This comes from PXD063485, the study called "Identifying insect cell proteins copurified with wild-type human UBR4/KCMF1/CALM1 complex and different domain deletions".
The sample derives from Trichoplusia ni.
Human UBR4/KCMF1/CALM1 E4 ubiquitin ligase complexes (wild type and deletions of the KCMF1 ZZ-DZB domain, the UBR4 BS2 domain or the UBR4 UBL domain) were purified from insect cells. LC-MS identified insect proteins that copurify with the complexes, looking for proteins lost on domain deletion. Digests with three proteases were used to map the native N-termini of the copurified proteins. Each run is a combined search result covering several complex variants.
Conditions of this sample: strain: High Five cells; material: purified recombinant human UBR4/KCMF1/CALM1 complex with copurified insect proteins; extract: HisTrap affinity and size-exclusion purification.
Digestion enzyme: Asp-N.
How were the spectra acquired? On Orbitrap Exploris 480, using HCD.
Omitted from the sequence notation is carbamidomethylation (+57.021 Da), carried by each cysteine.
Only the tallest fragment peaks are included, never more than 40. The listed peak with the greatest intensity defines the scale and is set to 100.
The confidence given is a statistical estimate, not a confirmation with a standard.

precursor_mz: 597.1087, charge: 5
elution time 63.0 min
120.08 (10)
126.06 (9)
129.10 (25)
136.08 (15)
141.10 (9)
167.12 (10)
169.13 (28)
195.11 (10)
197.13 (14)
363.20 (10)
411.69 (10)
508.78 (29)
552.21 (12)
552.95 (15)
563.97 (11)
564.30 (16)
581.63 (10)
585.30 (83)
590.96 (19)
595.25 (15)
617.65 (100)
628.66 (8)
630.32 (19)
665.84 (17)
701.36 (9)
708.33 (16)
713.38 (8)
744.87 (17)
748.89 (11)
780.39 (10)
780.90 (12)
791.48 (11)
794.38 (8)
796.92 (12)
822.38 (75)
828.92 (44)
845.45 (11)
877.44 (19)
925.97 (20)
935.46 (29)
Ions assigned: int(PP-CO) at 167.12, int(PV-CO) at 169.13, int(PP) at 195.11, int(PV) at 197.13, int(PPPA) at 363.20, b7 2+ at 411.69, y8 2+ at 508.78, y15 3+ at 552.95, y9-H2O 2+ at 564.30, y16 3+ at 585.30, b5 at 595.25, y17 3+ at 617.65, y10 2+ at 630.32, y11 2+ at 665.84, y12 2+ at 701.36, b6 at 708.33, y13 2+ at 744.87, y14 2+ at 780.39, y14 2+ M+1 at 780.90, a7 at 794.38, y15-CH4SO 2+ at 796.92, b7 at 822.38, y15 2+ at 828.92, y16-CH4SO 2+ at 845.45, y16 2+ at 877.44, y17 2+ at 925.97, b8 at 935.46
Putative IDs: {"DVHQDLNIPVPPPASAANEPNAKRQRM(ox)": "99%"}
PTMs: oxidation on M27
Theoretical neutral mass: 2980.4937 Da
Protein match: Proteasome activator complex subunit 3 isoform X1 (LOC113498463, A0A7E5W0X8)
Position in protein: 56-82
Organism: Trichoplusia ni
Stretches of unproven order: D1-D5, P9-V10, N18-E19, P20-M27